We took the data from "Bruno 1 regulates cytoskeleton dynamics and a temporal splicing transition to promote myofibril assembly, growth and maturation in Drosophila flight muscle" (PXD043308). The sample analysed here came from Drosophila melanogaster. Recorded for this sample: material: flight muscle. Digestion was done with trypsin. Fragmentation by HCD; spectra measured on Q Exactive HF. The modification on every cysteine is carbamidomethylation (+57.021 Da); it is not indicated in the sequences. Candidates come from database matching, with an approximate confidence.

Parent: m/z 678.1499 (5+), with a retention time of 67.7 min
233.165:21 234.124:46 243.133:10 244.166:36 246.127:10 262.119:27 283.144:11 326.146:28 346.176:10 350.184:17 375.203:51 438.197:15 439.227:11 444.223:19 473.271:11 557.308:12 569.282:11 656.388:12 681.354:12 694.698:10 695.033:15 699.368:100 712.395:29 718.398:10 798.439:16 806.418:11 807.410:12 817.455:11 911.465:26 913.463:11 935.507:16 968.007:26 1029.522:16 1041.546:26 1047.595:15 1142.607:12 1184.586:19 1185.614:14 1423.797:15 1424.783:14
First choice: NFLYSLEPNNLFLEQEHIHLHVPEGATPK
Estimated probability: 0.90
Mods: none
Chemical formula: C156H232N40O45
Theoretical neutral mass: 3385.7095 Da
Protein match: Lon protease homolog, mitochondrial (Lon, Q7KUT2)
Protein positions: 866-894
Species: Drosophila melanogaster
Order taken from the database: N1-F2, Y4-L11, E14-E16, H17-L20, P23-E24, G25-T27, P28-K29
Fragment annotation: a2 234.124 | internal-LE 243.133 | y2 244.166 | b2 262.119 | internal-PNN 326.146 | y7²⁺ 350.184 | b3 375.203 | y5 473.271 | y7-H2O 681.354 | y18³⁺ 694.698 | y18³⁺ M+1 695.033 | y7 699.368 | y13²⁺ 718.398 | y8 798.439 | y16²⁺ 911.465 | y9 935.507 | y17²⁺ 968.007 | y18²⁺ 1041.546